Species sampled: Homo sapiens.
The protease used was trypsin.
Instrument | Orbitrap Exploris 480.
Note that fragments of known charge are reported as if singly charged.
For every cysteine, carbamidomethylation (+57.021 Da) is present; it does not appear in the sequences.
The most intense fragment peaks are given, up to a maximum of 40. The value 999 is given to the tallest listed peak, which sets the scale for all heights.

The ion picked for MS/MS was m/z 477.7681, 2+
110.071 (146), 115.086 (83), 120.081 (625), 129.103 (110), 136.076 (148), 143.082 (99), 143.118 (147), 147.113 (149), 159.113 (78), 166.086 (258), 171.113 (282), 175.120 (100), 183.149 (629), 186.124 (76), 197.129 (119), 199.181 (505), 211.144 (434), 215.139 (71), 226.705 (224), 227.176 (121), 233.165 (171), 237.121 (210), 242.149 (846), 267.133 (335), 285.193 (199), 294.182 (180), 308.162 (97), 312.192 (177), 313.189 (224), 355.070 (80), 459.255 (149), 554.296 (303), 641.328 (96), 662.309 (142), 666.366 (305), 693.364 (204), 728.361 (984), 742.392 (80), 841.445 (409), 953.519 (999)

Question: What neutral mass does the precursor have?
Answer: The neutral mass is 953.522 Da, from (m/z − 1.00728) × 2.

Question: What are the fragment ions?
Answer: 120.081 (immonium F), 129.103 (y1-H2O), 136.076 (immonium Y), 147.113 (y1), 199.181 (a2), 227.176 (b2), 294.182 (y2), 554.296 (y4), 641.328 (y5), 728.361 (y6), 841.445 (y7)

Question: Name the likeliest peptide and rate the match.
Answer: ILSSPYFK
Match probability: 99%

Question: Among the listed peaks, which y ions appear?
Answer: y1, y2, y4, y5, y6 and y7.

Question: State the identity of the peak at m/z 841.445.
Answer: At m/z 841.445: y7, corresponding to the last 7 residues (LSSPYFK), charge 1+.

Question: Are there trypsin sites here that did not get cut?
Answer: Zero missed sites.

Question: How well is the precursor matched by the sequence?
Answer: Since the calculated m/z is 477.7684, the error works out to -0.6 ppm.